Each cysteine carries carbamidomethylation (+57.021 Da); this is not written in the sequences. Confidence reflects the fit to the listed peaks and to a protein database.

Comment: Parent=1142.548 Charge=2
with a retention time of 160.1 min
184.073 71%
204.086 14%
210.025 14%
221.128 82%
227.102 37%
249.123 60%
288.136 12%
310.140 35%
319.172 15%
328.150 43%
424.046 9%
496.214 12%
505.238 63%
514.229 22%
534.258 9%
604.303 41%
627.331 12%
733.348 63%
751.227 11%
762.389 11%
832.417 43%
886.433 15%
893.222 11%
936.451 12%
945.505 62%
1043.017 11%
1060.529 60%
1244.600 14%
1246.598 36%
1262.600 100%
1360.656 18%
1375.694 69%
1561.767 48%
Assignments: a2 (221.128), internal PE (227.102), b2 (249.123), internal TW (288.136), internal PET-H2O (310.140), y3 (319.172), internal PET (328.150), y5 (505.238), internal PETW (514.229), y6 (604.303), y7 (733.348), y8 (832.417), y16-NH3^2 (936.451), y9 (945.505), y10 (1060.529), y11-H2O (1244.600), y11 (1262.600), y12 (1375.694), y13 (1561.767)
Assignment: TFFPETWIW(+15.99)DLVEVGESGR
Assignment confidence: fair
Not ruled out: none
Precursor neutral mass: 2283.081 Da

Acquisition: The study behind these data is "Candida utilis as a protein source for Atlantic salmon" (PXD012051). Biological source: Salmo salar. The sample: material: blood plasma. Enzyme: trypsin. Measurements were performed with Q Exactive as the instrument.